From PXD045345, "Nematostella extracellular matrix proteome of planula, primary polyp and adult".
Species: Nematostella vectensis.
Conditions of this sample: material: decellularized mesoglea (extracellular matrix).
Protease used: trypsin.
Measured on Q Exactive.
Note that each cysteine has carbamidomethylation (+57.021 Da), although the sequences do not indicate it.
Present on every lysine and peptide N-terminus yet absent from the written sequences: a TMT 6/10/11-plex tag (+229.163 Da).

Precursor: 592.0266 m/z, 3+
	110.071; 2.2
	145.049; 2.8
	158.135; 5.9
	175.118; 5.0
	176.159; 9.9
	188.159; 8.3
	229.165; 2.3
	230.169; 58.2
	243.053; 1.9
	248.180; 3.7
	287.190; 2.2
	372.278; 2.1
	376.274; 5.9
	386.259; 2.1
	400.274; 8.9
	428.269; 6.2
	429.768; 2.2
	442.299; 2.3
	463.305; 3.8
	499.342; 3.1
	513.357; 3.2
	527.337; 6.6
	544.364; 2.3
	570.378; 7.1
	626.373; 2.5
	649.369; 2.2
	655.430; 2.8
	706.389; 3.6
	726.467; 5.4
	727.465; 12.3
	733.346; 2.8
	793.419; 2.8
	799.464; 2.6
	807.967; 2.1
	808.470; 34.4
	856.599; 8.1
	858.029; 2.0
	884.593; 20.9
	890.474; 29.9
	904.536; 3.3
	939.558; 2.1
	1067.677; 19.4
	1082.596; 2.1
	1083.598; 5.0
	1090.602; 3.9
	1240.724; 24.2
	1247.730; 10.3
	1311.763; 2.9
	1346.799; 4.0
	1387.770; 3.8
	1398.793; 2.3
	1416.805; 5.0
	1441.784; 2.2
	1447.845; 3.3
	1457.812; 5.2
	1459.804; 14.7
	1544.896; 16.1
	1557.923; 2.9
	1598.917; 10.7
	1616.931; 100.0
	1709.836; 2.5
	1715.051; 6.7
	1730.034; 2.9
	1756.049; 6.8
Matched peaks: 376.274 = y1 +K | 463.305 = y2 +S | 649.369 = y4 +DA | 706.389 = y5 +G | 793.419 = y6 +S | 890.474 = y7 +P | 1247.730 = y8 +K | 1346.799 = y9 +V | 1447.845 = y10 +T | 428.269 = b2 +PT | 527.337 = b3 +V | 884.593 = b4 +K | 1240.724 = b8 | 1311.763 = b9 +A | 1398.793 = b10 +S | 400.274 = a2 | 499.342 = a3 | 856.599 = a4 | 655.430 = internal-TVKP | 230.169 = cleaved tag
Top hit: PTVKPSGDASK
Probability: 99%
Mods: only the fixed ones
Elemental formula: C70[13C]12H139N16[15N]3O23
Monoisotopic mass: 1773.0605 Da
Mass error: -1.4 ppm
Protein: Calponin-homology (CH) domain-containing protein (NEMVEDRAFT_v1g239614, A7RNL3)
Species: Nematostella vectensis
Order not shown by the fragments: none